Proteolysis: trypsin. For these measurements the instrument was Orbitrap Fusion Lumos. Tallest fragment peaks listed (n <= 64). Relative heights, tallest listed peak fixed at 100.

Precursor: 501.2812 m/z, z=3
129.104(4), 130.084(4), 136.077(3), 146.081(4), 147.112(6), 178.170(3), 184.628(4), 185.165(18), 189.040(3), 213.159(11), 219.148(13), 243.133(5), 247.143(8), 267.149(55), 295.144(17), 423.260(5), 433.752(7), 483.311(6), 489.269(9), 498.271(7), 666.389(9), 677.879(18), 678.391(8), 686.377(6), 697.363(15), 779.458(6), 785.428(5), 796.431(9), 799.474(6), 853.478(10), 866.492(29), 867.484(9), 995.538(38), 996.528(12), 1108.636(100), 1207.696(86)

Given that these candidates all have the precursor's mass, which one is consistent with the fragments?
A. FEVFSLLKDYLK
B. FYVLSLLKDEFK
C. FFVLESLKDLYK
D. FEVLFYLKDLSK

C.

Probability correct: 0.99
Ion assignments: y1-H2O (129.104), y1-NH3 (130.084), Imm-Y (136.077), y1 (147.112), VL-CO internal (185.165), VL internal (213.159), FV-CO internal (219.148), LE internal (243.133), FV internal (247.143), a2 (267.149), b2 (295.144), y3 (423.260), y7²⁺ (433.752), y8-H2O²⁺ (489.269), y8²⁺ (498.271), y5 (666.389), y11²⁺ (677.879), y6 (779.458), y7 (866.492), y8 (995.538), y9 (1108.636), y10 (1207.696)